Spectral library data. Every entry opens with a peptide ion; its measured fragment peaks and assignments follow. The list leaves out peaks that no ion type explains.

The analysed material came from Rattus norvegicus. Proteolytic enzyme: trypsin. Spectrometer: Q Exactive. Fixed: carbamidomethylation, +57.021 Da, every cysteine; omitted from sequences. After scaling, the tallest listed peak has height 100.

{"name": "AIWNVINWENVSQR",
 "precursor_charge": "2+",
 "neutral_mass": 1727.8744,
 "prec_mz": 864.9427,
 "mz": [157.133,159.091,175.118,185.129,216.097,226.083,244.092,371.208,390.206,400.201,485.253,567.289,584.321,603.318,732.367,918.433,1032.498,1127.548,1145.574,1244.634,1358.684],
 "int": [27.8,96.8,36.1,19.1,22.2,10.7,19.4,12.4,28.1,22.3,19.5,17.8,21.3,30.1,30.9,40.5,78.7,10.5,100.0,27.5,28.9],
 "annotation": ["a2+","immonium W","y1+","b2+","int. SQ","int. EN-H2O","int. EN","b3+","y3+","int. WNV","b4+","b5-NH3+","b5+","y5+","y6+","y7+","y8+","y9-H2O+","y9+","y10+","y11+"]}
Confidence in the match: almost certain, 99%

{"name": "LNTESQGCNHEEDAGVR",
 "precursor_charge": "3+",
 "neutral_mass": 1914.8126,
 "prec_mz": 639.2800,
 "mz": [175.118,200.137,203.103,211.105,216.097,228.135,231.096,329.180,331.207,402.244,517.271,622.253,646.313,677.780,729.799,730.302,775.349,844.845,912.416,1026.465,1243.515],
 "int": [57.1,19.8,16.6,29.0,28.8,64.3,18.8,16.8,16.3,100.0,29.3,25.8,31.9,17.7,36.9,37.8,45.8,18.7,32.5,18.8,29.4],
 "annotation": ["y1+","a2+","int. TE-CO","b2-NH3+","int. NT","b2+","int. TE","b3+","y3+","y4+","y5+","y11++","y6+","y12-NH3++","y13++","y13++ isotope","y7+","y15++","y8+","y9+","y11+"]}
Confidence in the match: highly likely, 90%

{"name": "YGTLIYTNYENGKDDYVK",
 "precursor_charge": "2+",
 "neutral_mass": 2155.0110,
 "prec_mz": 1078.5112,
 "mz": [129.103,136.075,147.113,187.143,215.140,221.091,246.181,254.150,272.159,277.156,278.112,304.130,322.141,385.245,407.228,409.248,417.217,435.225,639.295,824.416,938.456,1067.496,1230.547,1344.597,1445.666,1591.719,1608.719],
 "int": [17.2,62.1,26.8,11.4,17.0,27.7,15.6,21.5,14.7,13.0,11.8,58.7,100.0,13.8,33.9,13.9,54.9,47.7,16.4,16.0,18.1,14.7,20.0,21.6,33.0,11.9,55.8],
 "annotation": ["y1-H2O+","immonium Y","y1+","int. TL-CO","int. TL","b2+","y2+","int. GTL-H2O","int. GTL","int. IY","int. NY","b3-H2O+","b3+","int. GTLI","a4+","y3+","b4-H2O+","b4+","y5+","y7+","y8+","y9+","y10+","y11+","y12+","y13-NH3+","y13+"]}
Confidence in the match: almost certain, 99%